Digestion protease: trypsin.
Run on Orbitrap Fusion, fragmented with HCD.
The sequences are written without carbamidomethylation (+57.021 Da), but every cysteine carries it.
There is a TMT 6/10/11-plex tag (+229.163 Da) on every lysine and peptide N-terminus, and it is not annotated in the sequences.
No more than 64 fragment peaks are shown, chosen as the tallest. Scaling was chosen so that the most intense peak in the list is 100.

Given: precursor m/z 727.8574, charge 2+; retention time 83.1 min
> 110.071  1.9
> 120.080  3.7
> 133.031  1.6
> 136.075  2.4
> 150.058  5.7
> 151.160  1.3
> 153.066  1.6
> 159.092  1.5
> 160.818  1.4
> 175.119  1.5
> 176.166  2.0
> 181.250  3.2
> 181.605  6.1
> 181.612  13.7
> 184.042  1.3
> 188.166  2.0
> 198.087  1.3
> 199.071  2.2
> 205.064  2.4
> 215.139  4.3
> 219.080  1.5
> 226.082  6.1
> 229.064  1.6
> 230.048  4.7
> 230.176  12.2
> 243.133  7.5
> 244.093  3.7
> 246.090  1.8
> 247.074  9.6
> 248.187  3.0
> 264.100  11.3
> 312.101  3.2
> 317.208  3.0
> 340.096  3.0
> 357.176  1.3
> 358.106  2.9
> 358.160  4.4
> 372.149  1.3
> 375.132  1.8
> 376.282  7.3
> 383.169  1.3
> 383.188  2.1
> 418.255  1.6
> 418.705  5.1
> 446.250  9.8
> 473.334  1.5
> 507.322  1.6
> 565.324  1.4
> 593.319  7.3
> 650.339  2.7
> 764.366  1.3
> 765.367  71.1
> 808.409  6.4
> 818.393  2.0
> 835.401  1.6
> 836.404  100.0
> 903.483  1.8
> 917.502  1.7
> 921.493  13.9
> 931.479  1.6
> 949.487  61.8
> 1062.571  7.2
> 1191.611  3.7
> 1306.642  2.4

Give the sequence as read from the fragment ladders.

The precursor is at m/z 727.8574, its charge is 2+, and its neutral mass is 1453.700 Da.

For the b series, read from the N-terminus and start from a proton (1.007):
b1 317.208: +316.201 = S with the terminal +229.16
b2 446.250: +129.042 = E
b3 593.319: +147.069 = F
b4 650.339: +57.020 = G
b5 765.367: +115.028 = D
b6 836.404: +71.037 = A
b7 949.487: +113.083 = L/I
b8 1062.571: +113.084 = L/I
b9 1191.611: +129.040 = E
From the last b ion to the whole peptide (MH+, less water): 245.09 = possibly M + N (order not shown)

Result: SEFGDALLE<245.09>, incomplete where a mass is shown. Mass does not tell L from I, so L stands for either.

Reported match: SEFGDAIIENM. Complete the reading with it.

NM weighs 245.083, for the gap of 245.09.
The peptide's calculated mass is 1453.696 Da.

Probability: 99%
Interpreted peaks: {"y1 +M": 150.058, "y2 +N": 264.100, "b1 +S": 317.208, "b2 +E": 446.250, "b3 +F": 593.319, "b4 +G": 650.339, "b5 +D": 765.367, "b6 +A": 836.404, "b7 +I": 949.487, "b8 +I": 1062.571, "b9 +E": 1191.611, "y2-H2O": 246.090, "y2-NH3": 247.074, "y3-H2O": 375.132, "b6-H2O": 818.393, "b7-H2O": 931.479, "a2": 418.255, "a3": 565.324, "a6": 808.409, "a7": 921.493, "int. IE-CO": 215.139, "int. EN-H2O": 226.082, "int. IE": 243.133, "int. EN": 244.093, "int. IEN": 357.176, "imm F": 120.080}